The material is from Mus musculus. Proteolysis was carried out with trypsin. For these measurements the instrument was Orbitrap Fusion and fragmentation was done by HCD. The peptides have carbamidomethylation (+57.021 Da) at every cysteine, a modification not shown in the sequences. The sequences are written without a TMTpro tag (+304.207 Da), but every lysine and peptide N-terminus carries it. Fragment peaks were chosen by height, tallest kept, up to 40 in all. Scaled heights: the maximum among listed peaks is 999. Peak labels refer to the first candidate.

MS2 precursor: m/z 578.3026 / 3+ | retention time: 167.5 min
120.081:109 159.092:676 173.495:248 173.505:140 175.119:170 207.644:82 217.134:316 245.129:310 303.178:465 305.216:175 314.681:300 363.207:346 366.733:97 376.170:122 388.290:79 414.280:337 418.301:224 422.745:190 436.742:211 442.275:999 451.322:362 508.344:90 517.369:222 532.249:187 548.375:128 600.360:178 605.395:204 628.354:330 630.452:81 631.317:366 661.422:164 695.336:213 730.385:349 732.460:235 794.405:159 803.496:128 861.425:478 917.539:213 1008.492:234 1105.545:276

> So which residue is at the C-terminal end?
Arginine, i.e. R.

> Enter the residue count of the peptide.
Length: 12 residues.

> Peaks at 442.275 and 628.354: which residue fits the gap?
Spacing 186.079 -> tryptophan (W), residue mass 186.079.

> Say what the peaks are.
175.119 [y1], 303.178 [y3], 532.249 [y5], 631.317 [y6], 730.385 [y7], 861.425 [y8], 1008.492 [y9], 1105.545 [y10], 442.275 [b1], 628.354 [b2], 314.681 [b2^2+], 363.207 [b3^2+], 436.742 [b4^2+], 414.280 [a1], 600.360 [a2], 217.134 [int(PF-CO)], 245.129 [int(PF)], 376.170 [int(PFM)], 120.081 [imm F], 159.092 [imm W], 305.216 [whole tag]

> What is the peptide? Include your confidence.
HWPFMVVNDAGR (99%)

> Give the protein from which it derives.
Heat shock cognate 71 kDa protein (Hspa8, P63017), residues 89 to 100.

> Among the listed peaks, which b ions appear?
b1, b2, b3 and b4.

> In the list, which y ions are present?
y1, y3, y5, y6, y7, y8, y9 and y10.

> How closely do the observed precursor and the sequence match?
m/z (calc) = 578.3019; error = +1.1 ppm.